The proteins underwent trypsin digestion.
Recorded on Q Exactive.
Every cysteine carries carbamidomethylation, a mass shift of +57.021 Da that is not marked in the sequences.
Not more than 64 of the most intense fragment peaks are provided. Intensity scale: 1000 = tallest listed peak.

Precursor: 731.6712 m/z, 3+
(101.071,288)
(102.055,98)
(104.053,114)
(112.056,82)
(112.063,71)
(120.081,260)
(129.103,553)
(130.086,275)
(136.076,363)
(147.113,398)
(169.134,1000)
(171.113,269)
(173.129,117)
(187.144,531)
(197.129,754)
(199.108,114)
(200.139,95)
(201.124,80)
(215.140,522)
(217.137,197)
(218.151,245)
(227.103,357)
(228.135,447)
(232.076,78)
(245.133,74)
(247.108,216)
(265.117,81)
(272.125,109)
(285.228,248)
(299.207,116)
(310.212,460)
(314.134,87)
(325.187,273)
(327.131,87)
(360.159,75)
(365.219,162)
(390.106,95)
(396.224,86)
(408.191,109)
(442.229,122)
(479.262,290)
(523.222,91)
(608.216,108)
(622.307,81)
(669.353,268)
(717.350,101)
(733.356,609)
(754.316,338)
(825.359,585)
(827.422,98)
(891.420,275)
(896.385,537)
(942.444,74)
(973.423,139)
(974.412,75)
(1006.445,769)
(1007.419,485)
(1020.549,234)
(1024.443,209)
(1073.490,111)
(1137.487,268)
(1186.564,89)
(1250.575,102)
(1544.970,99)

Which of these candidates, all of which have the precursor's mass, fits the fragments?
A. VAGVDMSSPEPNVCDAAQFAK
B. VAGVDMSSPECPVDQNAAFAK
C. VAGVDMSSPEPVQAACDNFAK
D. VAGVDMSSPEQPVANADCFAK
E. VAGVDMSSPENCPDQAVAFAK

(C)
The number of matched b and y ions is 7 for A, 7 for B, 12 for C, 9 for D and 7 for E.

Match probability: 0.99
Marked peaks:
- y1, 147.11
- y2, 218.15
- y3, 365.22
- y4, 479.26
- y6, 754.32
- y7, 825.36
- y8, 896.39
- y9, 1024.44
- b2, 171.11
- b3, 228.14
- b5, 442.23
- b10, 973.42
- y1-H2O, 129.10
- y1-NH3, 130.09
- y2-NH3, 201.12
- y9-H2O, 1006.45
- y9-NH3, 1007.42
- a3, 200.14
- GVD internal, 272.13
- SPE internal, 314.13
- PVQ internal, 325.19
- CDN internal, 390.11
- PVQA internal, 396.22
- Q immonium, 101.07
- E immonium, 102.06
- M immonium, 104.05
- F immonium, 120.08